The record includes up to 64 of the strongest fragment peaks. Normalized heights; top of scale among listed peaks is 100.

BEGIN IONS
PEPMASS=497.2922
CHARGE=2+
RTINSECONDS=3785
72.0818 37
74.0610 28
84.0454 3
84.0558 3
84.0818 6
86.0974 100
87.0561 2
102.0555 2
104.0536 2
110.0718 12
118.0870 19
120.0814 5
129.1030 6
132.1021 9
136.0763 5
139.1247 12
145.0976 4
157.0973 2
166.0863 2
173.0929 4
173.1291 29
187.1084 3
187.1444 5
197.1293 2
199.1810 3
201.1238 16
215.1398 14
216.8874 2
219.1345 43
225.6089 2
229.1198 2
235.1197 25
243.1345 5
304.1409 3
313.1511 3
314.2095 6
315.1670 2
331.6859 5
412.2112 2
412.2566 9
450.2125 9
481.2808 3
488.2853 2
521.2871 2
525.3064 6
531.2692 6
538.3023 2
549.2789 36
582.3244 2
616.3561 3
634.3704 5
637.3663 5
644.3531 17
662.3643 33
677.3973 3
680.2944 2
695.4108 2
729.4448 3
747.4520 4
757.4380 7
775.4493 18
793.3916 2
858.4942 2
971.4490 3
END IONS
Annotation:
118.09 → y1 +V
219.13 → y2 +T
235.12 → b2 +HP
450.21 → b4 +SQ
225.61 → b4^2+
549.28 → b5 +V
662.36 → b6 +I
331.69 → b6^2+
775.45 → b7 +L
201.12 → y2-H2O
314.21 → y3-H2O
304.14 → b3-H2O
531.27 → b5-H2O
644.35 → b6-H2O
757.44 → b7-H2O
858.49 → b8-H2O
521.29 → a5
634.37 → a6
747.45 → a7
488.29 → p-H2O^2+
187.14 → LT-CO internal
197.13 → LT-H2O internal
215.14 → LT internal
313.15 → PSQ internal
315.17 → SQV internal
525.31 → PSQVI internal
72.08 → imm(V)
74.06 → imm(T)
84.05 → imm(Q-NH3)
86.10 → imm(L/I)
110.07 → imm(H)
Top candidate: HPSQVILTV
Posterior probability: 99%
Theoretical neutral mass: 992.5655 Da | Precursor mass error: +4.4 ppm | Share of listed intensity explained: 76% | Species: Homo sapiens

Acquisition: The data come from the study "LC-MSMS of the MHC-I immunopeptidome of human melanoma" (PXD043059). Source species: Homo sapiens. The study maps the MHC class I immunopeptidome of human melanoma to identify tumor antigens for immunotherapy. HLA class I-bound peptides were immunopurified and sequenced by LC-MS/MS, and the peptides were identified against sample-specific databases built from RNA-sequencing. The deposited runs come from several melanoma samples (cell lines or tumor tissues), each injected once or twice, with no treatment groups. Conditions of this sample: extract: MHC class I immunoprecipitated peptides. Sample preparation did not include digestion with a protease. Instrument for these spectra: orbitrap.